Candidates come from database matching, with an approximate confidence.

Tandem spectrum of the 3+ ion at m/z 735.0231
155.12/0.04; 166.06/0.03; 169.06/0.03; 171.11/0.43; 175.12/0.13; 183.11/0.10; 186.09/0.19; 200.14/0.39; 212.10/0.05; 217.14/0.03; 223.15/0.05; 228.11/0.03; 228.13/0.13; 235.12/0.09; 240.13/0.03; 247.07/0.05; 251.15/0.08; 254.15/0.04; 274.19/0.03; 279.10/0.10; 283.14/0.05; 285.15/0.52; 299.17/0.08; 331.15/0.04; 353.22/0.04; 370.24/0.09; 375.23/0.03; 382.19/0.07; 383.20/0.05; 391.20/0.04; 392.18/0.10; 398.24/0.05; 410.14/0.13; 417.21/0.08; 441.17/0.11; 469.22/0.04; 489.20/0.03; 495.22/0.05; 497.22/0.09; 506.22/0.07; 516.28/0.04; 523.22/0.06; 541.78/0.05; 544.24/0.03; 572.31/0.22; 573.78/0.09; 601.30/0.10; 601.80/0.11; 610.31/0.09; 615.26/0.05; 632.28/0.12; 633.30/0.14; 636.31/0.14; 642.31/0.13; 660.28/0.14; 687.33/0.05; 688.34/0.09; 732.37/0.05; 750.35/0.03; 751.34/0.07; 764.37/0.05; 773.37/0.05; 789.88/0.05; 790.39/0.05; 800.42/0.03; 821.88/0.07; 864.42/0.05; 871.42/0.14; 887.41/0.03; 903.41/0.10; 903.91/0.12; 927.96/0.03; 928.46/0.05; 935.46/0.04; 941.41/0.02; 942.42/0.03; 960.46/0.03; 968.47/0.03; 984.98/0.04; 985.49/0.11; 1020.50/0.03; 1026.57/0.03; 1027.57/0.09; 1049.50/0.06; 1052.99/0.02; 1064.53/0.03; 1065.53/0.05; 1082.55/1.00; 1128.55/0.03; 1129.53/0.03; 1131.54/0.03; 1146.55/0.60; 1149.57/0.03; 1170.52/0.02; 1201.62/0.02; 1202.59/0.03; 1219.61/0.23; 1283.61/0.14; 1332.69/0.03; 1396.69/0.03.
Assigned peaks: b(2) 171.11 | y(1) 175.12 | y(2) 274.19 | PNA internal 283.14 | b(3) 285.15 | ANL internal 299.17 | a(4) 370.24 | y(3) 375.23 | MIH internal 382.19 | NLY internal 391.20 | LYD internal 392.18 | b(4) 398.24 | YDM internal 410.14 | DMIH internal 497.22 | NLYD internal 506.22 | LYDM internal 523.22 | y(5)-CH4SO 572.31 | y(10)²⁺ 573.78 | y(11)-CH4SO²⁺ 610.31 | y(11)-H2O²⁺ 633.30 | y(5) 636.31 | y(11)²⁺ 642.31 | y(13)-CH4SO²⁺ 732.37 | y(6) 751.34 | y(13)²⁺ 764.37 | y(14)-CH4SO²⁺ 789.88 | y(14)-CH4SO²⁺ iso1 790.39 | y(7)-CH4SO 800.42 | y(14)²⁺ 821.88 | y(7) 864.42 | y(15)²⁺ 903.41 | y(15)²⁺ iso1 903.91 | y(8) 935.46 | y(9) 1049.50 | y(10)-CH4SO 1082.55 | y(10)-H2O 1128.55 | y(10)-NH3 1129.53 | y(10) 1146.55 | y(11)-CH4SO 1219.61 | y(11) 1283.61 | y(12)-CH4SO 1332.69 | y(12) 1396.69
Hits:
* VANLYDMIHPNALDNM(ox)TVR, probability 99%
Formula: C94H151N27O30S2 | Monoisotopic mass: 2202.0562 Da | Precursor error: -3.9 ppm | Explained intensity: 61% | Bond coverage: 16 of 18 | Organism: Nitrospira moscoviensis | Precursor neutral mass: 2202.047 Da | Residues the ladder does not order: V1-A2, N15-M16

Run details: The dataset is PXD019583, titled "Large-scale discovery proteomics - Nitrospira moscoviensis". Material from Nitrospira moscoviensis was analysed. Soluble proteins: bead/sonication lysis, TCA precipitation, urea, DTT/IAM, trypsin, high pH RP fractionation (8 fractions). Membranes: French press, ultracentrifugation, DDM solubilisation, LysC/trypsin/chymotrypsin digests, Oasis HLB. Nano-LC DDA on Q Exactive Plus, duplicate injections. Conditions of this sample: run type: fraction series; strain: M-1; genome: NZ_CP011801.1; material: cells; medium: NOB mineral salts medium with nitrite; setting: membrane bioreactor, steady state; extract: soluble protein fraction, high pH reversed-phase fractionated; fraction: high pH fraction 7. Digestion was done with trypsin.